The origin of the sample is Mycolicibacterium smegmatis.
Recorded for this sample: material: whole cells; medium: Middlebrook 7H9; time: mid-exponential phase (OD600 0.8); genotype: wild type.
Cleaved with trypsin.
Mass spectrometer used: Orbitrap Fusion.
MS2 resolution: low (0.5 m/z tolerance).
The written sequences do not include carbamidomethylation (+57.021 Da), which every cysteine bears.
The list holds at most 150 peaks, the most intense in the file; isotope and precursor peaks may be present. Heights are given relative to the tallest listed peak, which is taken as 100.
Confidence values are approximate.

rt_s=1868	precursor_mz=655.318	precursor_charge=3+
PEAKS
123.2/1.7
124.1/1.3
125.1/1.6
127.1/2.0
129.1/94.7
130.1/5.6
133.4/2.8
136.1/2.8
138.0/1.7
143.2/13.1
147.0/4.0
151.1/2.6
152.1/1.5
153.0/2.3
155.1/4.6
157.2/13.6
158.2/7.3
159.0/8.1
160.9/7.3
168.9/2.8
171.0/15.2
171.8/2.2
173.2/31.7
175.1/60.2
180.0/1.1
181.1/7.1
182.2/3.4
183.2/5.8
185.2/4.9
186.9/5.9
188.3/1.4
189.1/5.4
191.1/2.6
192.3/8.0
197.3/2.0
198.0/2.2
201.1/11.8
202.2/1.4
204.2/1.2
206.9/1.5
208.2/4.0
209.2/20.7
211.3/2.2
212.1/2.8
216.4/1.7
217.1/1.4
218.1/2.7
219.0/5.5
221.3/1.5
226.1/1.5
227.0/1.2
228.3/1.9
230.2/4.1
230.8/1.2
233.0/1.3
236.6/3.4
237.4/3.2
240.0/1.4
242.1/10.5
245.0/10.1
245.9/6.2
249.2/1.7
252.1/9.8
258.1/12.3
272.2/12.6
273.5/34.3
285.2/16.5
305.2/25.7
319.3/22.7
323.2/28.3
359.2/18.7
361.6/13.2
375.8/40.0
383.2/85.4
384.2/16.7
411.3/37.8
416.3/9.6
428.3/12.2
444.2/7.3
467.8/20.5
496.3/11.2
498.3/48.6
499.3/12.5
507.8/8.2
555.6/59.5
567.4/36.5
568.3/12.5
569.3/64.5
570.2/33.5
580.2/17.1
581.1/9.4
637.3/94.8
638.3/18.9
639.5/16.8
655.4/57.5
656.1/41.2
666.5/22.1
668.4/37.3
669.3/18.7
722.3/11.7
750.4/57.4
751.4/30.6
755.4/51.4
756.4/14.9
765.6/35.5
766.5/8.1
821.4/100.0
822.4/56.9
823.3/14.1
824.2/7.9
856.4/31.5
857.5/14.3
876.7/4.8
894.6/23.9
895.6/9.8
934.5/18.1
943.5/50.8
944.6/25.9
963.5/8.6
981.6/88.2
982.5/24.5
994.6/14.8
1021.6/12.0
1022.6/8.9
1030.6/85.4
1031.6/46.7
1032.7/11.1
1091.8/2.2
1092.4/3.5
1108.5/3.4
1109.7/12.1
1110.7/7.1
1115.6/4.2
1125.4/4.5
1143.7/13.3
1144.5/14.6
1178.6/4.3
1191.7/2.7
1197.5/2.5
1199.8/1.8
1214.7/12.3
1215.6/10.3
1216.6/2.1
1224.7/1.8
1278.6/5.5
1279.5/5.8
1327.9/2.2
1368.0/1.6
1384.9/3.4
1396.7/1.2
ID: HANPCGIAISSTSVADAHR
Est. probability: 99%
Formula: C80H130N28O28S
Explained intensity: 53%
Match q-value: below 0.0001
From protein: Bifunctional purine biosynthesis protein PurH (purH, I7GFE4)
Location: 288-306
Peak identities: y1 175.1 | a2 181.1 | b2-H2O 191.1 | y3²⁺ 192.3 | b2 209.2 | y5²⁺ 285.2 | b3-H2O 305.2 | b6²⁺ 319.3 | b3 323.2 | b7²⁺ 375.8 | y3 383.2 | y3 13C 384.2 | b8²⁺ 411.3 | b9²⁺ 467.8 | y4 498.3 | y4 13C 499.3 | y5 569.3 | b5 580.2 | b6 637.3 | b6 13C 638.3 | y6 668.4 | y6 13C 669.3 | a7 722.3 | b7 750.4 | b7 13C 751.4 | y7 755.4 | y7 13C 756.4 | b8 or y16²⁺ 821.4 | y8 856.4 | y8 13C 857.5 | b9 934.5 | y9 943.5 | y9 13C 944.6 | b10 1021.6 | b10 13C 1022.6 | y10 1030.6 | y10 13C 1031.6 | b11 1108.5 | y11 1143.7 | y12 1214.7 | y12 13C 1215.6 | b13-H2O 1278.6 | y13 1327.9